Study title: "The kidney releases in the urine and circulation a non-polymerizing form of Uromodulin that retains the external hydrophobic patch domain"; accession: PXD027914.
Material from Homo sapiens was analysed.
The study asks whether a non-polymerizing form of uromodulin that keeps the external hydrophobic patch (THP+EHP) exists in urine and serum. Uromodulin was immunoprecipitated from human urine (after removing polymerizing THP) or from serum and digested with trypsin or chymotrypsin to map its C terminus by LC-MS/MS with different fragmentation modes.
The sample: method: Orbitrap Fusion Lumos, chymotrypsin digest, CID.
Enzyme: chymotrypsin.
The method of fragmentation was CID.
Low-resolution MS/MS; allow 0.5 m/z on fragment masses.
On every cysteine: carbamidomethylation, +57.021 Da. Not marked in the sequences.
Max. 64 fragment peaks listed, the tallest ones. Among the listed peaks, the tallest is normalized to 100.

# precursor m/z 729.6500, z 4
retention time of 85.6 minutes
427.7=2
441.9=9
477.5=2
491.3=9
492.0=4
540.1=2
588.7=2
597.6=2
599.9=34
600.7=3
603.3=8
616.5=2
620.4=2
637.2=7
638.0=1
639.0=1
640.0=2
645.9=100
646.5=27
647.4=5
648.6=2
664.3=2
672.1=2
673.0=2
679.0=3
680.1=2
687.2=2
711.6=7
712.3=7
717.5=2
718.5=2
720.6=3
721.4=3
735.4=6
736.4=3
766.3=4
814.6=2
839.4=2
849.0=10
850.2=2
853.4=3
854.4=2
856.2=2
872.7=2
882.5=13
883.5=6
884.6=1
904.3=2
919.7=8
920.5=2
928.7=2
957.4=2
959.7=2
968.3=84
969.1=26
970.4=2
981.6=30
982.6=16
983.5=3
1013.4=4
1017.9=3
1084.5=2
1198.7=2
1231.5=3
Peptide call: RGLPPVDFVPPIGVESREPADAAIREK
Conf.: 99%
Close rivals: none close
PTMs: none | Molecular formula: C130H211N37O39 | Calculated mass: 2914.5665 Da | Explained intensity: 57% | Bonds covered: 6 of 26 | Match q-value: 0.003 | From protein: Mannosyl-oligosaccharide 1,2-alpha-mannosidase IA (MAN1A1, P33908) | Protein positions: 169-195 | Species: Homo sapiens | Neutral mass: 2914.571 Da | Peptide ends: one end was not made by the enzyme | Residues the ladder does not order: R1-D7, P11-I12, G13-A22, A23-K27
Ions assigned:
427.7=2 [none]
441.9=9 [b8^2]
477.5=2 [none]
491.3=9 [b9^2 or y13^3]
492.0=4 [none]
540.1=2 [none]
588.7=2 [none]
597.6=2 [none]
599.9=34 [none]
600.7=3 [none]
603.3=8 [b6-NH3]
616.5=2 [y5]
620.4=2 [none]
637.2=7 [none]
638.0=1 [none]
639.0=1 [none]
640.0=2 [none]
645.9=100 [y18^3]
646.5=27 [none]
647.4=5 [none]
648.6=2 [none]
664.3=2 [none]
672.1=2 [none]
673.0=2 [none]
679.0=3 [none]
680.1=2 [none]
687.2=2 [none]
711.6=7 [none]
712.3=7 [none]
717.5=2 [none]
718.5=2 [none]
720.6=3 [none]
721.4=3 [none]
735.4=6 [b7]
736.4=3 [none]
766.3=4 [none]
814.6=2 [y15^2]
839.4=2 [none]
849.0=10 [none]
850.2=2 [none]
853.4=3 [none]
854.4=2 [none]
856.2=2 [none]
872.7=2 [none]
882.5=13 [b8]
883.5=6 [b8+i]
884.6=1 [none]
904.3=2 [none]
919.7=8 [y17^2]
920.5=2 [none]
928.7=2 [none]
957.4=2 [none]
959.7=2 [none]
968.3=84 [y18^2]
969.1=26 [none]
970.4=2 [none]
981.6=30 [b9]
982.6=16 [b9+i]
983.5=3 [none]
1013.4=4 [none]
1017.9=3 [none]
1084.5=2 [none]
1198.7=2 [none]
1231.5=3 [none]